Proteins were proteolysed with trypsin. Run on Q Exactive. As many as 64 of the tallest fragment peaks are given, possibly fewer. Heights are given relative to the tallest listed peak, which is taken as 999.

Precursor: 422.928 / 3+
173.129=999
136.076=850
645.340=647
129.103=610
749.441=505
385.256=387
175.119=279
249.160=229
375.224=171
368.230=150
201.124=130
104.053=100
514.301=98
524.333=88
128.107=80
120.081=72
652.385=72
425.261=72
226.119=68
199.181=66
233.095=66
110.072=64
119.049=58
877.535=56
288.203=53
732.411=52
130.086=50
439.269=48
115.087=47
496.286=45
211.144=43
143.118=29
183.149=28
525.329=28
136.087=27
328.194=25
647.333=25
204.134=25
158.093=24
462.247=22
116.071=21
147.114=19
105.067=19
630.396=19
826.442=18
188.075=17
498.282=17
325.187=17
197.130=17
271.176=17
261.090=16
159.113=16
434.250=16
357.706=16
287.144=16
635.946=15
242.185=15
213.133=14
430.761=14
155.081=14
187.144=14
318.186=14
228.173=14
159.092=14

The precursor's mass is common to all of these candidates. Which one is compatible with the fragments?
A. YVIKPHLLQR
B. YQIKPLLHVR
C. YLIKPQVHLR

C, i.e. YLIKPQVHLR.

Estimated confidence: 0.99
Annotation: 110.072 imm H | 136.076 imm Y | 158.093 y_1-NH3 | 175.119 y_1 | 213.133 y_3²⁺ | 249.160 a_2 | 271.176 y_2-NH3 | 288.203 y_2 | 318.186 y_5-NH3²⁺ | 325.187 int(PQV) | 375.224 y_6²⁺ | 425.261 y_3 | 430.761 y_7-NH3²⁺ | 439.269 y_7²⁺ | 462.247 int(PQVH) | 524.333 y_4 | 652.385 y_5 | 732.411 y_6-NH3 | 749.441 y_6 | 877.535 y_7